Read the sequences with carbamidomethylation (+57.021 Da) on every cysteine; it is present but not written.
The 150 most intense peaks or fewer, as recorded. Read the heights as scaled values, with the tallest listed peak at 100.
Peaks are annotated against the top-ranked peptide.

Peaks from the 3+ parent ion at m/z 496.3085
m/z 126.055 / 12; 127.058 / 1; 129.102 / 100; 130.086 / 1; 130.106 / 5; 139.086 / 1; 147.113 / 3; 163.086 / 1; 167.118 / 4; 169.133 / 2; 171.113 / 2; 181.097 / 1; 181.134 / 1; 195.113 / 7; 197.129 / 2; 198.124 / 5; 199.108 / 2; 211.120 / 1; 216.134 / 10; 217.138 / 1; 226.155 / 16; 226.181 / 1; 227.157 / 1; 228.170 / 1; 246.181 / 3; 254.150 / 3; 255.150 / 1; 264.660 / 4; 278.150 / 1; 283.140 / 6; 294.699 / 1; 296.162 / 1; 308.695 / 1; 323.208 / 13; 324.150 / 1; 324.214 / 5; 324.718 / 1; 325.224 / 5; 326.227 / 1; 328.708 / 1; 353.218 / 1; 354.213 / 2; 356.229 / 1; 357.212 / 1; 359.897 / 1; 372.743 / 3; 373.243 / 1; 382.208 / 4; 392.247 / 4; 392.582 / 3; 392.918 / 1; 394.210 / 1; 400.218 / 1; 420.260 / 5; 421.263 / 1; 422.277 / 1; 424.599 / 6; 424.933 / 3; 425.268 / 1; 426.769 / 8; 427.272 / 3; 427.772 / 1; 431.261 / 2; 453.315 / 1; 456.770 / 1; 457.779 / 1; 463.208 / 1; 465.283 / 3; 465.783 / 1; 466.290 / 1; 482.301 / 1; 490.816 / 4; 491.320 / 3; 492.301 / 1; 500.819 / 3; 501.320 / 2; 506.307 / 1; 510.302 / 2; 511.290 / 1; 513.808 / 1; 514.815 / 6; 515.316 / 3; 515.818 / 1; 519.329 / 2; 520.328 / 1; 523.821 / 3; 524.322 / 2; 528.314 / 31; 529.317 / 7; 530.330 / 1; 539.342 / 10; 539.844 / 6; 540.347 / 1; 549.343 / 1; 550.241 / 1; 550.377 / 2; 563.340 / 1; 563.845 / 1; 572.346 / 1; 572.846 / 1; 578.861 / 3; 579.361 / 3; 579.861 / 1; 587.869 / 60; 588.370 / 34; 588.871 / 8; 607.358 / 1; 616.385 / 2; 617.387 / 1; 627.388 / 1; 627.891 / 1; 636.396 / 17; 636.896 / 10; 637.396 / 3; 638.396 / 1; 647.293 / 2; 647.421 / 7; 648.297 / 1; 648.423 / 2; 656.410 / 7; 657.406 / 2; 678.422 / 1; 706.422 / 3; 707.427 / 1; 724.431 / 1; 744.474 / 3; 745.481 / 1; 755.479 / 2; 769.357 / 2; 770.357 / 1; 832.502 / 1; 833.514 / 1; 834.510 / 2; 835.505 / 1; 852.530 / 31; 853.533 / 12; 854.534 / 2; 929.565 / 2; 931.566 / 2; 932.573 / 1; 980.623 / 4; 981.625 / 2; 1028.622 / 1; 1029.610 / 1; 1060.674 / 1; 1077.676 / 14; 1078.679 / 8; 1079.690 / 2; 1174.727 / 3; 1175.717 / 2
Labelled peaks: 129.102 -> y1-H2O, 130.086 -> y1-NH3, 130.106 -> y1-H2O M+1, 147.113 -> y1, 167.118 -> PP-CO internal, 169.133 -> PV-CO internal, 195.113 -> PP internal, 197.129 -> PV internal, 198.124 -> b2-H2O, 199.108 -> b2-NH3, 216.134 -> b2, 217.138 -> b2 M+1, 226.155 -> KP internal, 227.157 -> KP internal M+1, 228.170 -> y2-H2O, 246.181 -> y2, 254.150 -> b5++, 264.660 -> y5++, 283.140 -> PGQ internal, 296.162 -> b3-NH3, 323.208 -> KPP internal, 324.214 -> KPP internal M+1, 325.224 -> KPV internal, 326.227 -> KPV internal M+1, 328.708 -> y6++, 356.229 -> y3-H2O, 357.212 -> y3-NH3, 382.208 -> PGQV internal, 392.247 -> y11+++, 392.582 -> y11+++ M+1, 392.918 -> y11+++ M+2, 420.260 -> KPPP internal, 421.263 -> KPPP internal M+1, 422.277 -> PKPV internal, 424.599 -> y12+++, 424.933 -> y12+++ M+1, 425.268 -> y12+++ M+2, 426.769 -> y8++, 427.272 -> y8++ M+1, 427.772 -> y8++ M+2, 431.261 -> y4, 453.315 -> KPVK internal, 482.301 -> y9-NH3++, 490.816 -> y9++, 491.320 -> y9++ M+1, 511.290 -> y5-NH3, 519.329 -> PPKPV internal, 520.328 -> PPKPV internal M+1, 528.314 -> y5, 529.317 -> y5 M+1, 539.342 -> y10++, 539.844 -> y10++ M+1, 540.347 -> y10++ M+2, 579.361 -> y11-NH3++, 579.861 -> y11-NH3++ M+1, 587.869 -> y11++, 588.370 -> y11++ M+1, 588.871 -> y11++ M+2, 607.358 -> PVKPGQ internal, 616.385 -> PPPKPV internal, 617.387 -> PPPKPV internal M+1, 636.396 -> y12++, 636.896 -> y12++ M+1, 637.396 -> y12++ M+2, 647.421 -> PPKPVK internal, 648.423 -> PPKPVK internal M+1, 656.410 -> y6, 755.479 -> y7, 852.530 -> y8, 853.533 -> y8 M+1, 854.534 -> y8 M+2, 980.623 -> y9, 981.625 -> y9 M+1, 1077.676 -> y10, 1078.679 -> y10 M+1, 1079.690 -> y10 M+2, 1174.727 -> y11
Peptide call: SKPPPKPVKPGQVK (near certain)
PTMs: none
Molecular formula: C69H119N19O17
Calculated monoisotopic mass: 1485.9031 Da
Share of listed intensity explained: 83%
Measured neutral mass: 1485.904 Da
Stretches of unproven order: S1-K2, G11-Q12

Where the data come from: Experimental condition: run type: standard. Fragmented using HCD. No biological sample was used; the peptides were synthesised.